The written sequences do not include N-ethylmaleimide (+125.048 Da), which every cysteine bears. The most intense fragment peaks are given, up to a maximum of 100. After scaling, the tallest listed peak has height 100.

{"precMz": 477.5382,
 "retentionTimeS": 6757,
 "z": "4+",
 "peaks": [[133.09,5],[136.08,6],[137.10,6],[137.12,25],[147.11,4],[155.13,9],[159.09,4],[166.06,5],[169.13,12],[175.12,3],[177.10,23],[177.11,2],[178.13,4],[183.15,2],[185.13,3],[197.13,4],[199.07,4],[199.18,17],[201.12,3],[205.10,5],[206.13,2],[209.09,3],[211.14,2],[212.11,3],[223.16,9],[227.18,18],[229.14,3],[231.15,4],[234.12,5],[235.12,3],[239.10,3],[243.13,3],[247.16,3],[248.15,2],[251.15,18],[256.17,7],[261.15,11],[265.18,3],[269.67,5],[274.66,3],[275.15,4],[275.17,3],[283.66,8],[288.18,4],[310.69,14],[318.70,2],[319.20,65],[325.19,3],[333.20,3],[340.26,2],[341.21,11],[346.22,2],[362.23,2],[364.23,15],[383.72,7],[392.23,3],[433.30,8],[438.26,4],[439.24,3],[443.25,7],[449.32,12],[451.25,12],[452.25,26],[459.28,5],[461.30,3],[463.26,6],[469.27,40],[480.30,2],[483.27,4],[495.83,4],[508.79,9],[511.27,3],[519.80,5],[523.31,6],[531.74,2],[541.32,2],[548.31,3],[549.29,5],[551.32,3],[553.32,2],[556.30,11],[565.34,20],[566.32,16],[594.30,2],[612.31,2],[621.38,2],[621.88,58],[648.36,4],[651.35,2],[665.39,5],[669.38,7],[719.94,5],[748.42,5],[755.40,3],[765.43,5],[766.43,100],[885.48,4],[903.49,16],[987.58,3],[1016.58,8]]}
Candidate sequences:
#1 GFK[Label:13C(6)15N(2)]QPVLLLHPLGGWTK[Label:13C(6)15N(2)]	0.99
Mods: a heavy SILAC label on K3 and a heavy SILAC label on K17
Calculated monoisotopic mass: 1906.1164 Da
Precursor mass error: +3.8 ppm
Matched intensity: 69%
Bonds covered: 13 of 16
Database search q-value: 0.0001
Precursor neutral mass: 1906.124 Da
Fragment assignments:
766.43,y7
621.88,y11++
469.27,b4
452.25,y8++
137.12,y1-H2O
177.10,a2
565.34,y10++
251.15,internal-LH
227.18,internal-LL
199.18,internal-LL-CO
903.49,y8
566.32,b5
364.23,internal-LLH
169.13,internal-PV-CO
451.25,b4-H2O
556.30,y5
341.21,b3
223.16,internal-LH-CO
508.79,y9++
155.13,y1
283.66,b5++
1016.58,y9
669.38,y6
256.17,y2
383.72,y7++
443.25,y8-H2O++
665.39,b6
549.29,b5-NH3
205.10,b2
719.94,y13++
748.42,y7-H2O
885.48,y8-H2O
159.09,Imm-W
648.36,b6-NH3
275.15,b5-NH3++
197.13,internal-PV
548.31,b5-H2O
511.27,internal-PLGGW
333.20,b6++
551.32,b15+++
235.12,internal-HP
274.66,b5-H2O++
265.18,internal-K[Label:13C(6)15N(2)]Q
325.19,internal-QPV
461.30,internal-K[Label:13C(6)15N(2)]QPV
340.26,internal-LLL
211.14,internal-PL
362.23,internal-K[Label:13C(6)15N(2)]QP
183.15,internal-PL-CO
612.31,internal-PLGGWT
480.30,y13+++

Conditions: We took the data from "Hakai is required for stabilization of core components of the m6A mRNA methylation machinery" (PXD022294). Species: Drosophila melanogaster. Experimental condition: strain: S2R+; material: cells; silac mix: Hakai knockdown (heavy) vs lacZ control knockdown (light), forward. Protease used: trypsin. The instrument was Q Exactive Plus, and the fragmentation method was HCD.